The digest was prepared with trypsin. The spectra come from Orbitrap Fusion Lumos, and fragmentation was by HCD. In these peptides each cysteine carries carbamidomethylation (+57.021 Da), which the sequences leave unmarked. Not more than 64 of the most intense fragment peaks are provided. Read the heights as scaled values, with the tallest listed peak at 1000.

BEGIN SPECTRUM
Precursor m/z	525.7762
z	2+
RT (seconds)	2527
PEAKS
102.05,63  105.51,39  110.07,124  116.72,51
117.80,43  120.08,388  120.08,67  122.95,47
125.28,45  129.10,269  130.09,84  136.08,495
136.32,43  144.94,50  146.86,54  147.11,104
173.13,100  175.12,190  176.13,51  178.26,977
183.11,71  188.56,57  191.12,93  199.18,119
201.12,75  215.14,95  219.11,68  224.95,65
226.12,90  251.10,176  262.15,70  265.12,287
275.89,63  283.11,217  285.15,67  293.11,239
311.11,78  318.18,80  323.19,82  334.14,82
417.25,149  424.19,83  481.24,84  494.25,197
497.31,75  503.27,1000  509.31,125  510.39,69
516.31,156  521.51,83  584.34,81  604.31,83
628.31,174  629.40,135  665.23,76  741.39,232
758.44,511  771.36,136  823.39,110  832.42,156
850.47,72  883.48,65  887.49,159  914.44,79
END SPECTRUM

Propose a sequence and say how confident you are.
YEEIVLER (confidence 0.99)

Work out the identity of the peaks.
y1 175.12
y3 417.25
y4 516.31
y5 629.40
y6 758.44
y7 887.49
b2 293.11
a2 265.12
E immonium 102.05
Y immonium 136.08

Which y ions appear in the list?
y1, y3, y4, y5, y6 and y7.

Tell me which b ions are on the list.
b2.